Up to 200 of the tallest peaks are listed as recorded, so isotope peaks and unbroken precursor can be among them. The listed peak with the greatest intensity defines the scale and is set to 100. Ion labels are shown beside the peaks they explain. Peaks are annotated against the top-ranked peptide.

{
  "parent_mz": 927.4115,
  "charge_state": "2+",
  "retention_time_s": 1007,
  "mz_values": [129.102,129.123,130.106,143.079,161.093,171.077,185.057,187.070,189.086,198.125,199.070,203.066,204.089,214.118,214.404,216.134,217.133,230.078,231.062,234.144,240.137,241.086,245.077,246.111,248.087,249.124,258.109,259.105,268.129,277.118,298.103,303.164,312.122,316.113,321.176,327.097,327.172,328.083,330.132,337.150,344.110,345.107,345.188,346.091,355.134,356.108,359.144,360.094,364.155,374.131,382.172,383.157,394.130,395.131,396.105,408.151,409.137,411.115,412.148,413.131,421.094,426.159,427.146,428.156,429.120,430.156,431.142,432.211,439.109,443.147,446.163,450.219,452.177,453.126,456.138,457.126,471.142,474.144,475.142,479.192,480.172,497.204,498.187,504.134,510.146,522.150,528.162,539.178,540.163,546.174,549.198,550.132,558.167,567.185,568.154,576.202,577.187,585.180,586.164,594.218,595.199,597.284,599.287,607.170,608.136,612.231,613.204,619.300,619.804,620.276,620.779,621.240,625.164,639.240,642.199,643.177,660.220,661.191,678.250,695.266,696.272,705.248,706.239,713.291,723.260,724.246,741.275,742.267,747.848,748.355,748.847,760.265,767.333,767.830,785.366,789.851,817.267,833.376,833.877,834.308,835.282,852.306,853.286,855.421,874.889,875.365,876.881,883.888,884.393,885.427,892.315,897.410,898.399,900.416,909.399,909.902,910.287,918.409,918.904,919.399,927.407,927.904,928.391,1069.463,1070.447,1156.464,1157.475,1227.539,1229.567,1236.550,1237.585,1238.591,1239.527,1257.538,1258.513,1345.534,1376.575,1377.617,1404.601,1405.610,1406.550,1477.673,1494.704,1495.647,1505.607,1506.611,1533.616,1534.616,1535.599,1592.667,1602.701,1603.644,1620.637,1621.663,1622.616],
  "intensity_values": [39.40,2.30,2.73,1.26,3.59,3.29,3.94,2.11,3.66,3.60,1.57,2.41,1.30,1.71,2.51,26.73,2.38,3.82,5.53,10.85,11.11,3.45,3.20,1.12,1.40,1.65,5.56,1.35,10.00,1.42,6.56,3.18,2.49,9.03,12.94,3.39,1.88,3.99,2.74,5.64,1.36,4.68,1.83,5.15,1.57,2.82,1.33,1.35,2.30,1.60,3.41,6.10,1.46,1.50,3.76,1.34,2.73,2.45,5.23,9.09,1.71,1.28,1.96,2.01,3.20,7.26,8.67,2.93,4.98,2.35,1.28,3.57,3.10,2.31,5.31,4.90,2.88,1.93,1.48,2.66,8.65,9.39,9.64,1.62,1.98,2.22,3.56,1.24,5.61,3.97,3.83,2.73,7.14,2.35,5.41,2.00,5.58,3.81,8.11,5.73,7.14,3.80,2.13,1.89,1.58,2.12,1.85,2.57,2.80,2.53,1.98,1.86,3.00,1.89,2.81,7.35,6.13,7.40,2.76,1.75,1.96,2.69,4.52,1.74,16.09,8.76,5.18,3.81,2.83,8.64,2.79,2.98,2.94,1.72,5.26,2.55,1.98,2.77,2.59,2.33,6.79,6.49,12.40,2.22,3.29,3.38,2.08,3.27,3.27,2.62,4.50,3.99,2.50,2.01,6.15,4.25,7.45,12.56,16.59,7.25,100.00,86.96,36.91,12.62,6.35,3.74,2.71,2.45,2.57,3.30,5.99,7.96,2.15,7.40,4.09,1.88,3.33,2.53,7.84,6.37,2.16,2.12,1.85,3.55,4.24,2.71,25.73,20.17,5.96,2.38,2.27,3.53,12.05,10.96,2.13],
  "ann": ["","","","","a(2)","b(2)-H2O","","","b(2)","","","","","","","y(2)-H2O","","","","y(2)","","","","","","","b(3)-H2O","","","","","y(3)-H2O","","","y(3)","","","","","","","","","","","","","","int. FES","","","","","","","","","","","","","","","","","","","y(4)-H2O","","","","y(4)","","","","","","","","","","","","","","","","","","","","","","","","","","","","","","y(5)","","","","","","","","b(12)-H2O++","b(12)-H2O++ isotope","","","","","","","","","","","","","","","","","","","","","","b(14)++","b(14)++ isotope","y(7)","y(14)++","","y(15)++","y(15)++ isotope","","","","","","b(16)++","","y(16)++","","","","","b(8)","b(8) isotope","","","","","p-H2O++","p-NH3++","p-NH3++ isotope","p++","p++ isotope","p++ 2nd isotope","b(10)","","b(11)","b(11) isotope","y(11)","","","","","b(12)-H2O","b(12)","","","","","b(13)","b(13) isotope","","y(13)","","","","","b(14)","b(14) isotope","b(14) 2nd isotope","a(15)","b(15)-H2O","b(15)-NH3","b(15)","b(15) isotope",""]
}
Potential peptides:
  TSSTSYNRGDSTFESKS (near certain, 99%)
Mods: none
Chemical formula: C75H116N22O33
Theoretical neutral mass: 1852.8075 Da
Error: +0.5 ppm
Bonds covered: 13 of 16

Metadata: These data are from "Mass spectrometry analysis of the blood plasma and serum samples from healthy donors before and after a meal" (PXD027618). The sample was taken from Homo sapiens. Recorded for this sample: material: blood serum; clinical group: healthy; extract: endogenous peptides (below 10 kDa ultrafiltrate, C18 desalted). Enzyme: none (no digestion step). The measurements were made on Q Exactive HF.